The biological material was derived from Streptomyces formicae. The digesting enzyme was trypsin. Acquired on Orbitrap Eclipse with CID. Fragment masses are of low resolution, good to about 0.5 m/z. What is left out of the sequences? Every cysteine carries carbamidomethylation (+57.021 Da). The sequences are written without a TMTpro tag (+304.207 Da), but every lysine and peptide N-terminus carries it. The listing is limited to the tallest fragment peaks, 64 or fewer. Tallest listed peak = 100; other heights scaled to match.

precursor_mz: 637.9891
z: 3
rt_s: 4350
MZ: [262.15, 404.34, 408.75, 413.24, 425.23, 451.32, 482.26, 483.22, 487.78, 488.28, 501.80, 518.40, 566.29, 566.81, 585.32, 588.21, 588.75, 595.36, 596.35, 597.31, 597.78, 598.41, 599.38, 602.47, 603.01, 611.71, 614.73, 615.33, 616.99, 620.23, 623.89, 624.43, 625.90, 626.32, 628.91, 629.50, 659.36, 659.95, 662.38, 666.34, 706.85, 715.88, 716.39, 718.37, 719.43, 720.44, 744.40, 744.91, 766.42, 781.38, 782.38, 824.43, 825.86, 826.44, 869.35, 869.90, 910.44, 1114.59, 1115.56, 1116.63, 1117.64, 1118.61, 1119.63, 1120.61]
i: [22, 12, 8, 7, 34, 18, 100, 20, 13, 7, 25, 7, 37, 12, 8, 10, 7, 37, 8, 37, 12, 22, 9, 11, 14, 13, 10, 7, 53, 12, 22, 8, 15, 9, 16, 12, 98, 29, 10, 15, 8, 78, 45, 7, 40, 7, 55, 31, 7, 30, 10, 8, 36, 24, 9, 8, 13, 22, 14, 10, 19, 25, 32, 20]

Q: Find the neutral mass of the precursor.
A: 1910.945 Da, obtained as 3 × (m/z − 1.00728).

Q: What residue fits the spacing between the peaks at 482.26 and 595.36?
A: The gap amounts to 113.10; the matching residue is leucine or isoleucine (L/I) at residue mass 113.08.

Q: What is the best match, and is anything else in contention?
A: {"VNSGGPWEDAIGYSR": "99%"}

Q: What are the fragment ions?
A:
262.15  y2
404.34  b1
425.23  y3
482.26  y4
483.22  y4 isotope
501.80  b7^2+
518.40  b2
566.29  b8^2+
595.36  y5
596.35  y5 isotope
597.31  y10^2+
623.89  b9^2+
625.90  y11^2+
659.36  b10^2+
662.38  b4
666.34  y6
706.85  b11-18^2+
715.88  b11^2+
719.43  b5
720.44  b5 isotope
744.40  b12^2+
781.38  y7
782.38  y7 isotope
825.86  b13^2+
869.35  b14^2+
910.44  y8
1114.59  b8-17
1115.56  b8-17 isotope

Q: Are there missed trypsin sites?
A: None.

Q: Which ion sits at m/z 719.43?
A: At m/z 719.43: b5, corresponding to the first 5 residues (VNSGG), charge 1+.

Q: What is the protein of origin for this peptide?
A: Translation initiation inhibitor, yjgF family (KY5_2026c, A0A291Q6H6), residues 8 to 22.

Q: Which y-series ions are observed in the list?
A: y2, y3, y4, y5, y6, y7, y8, y10 and y11.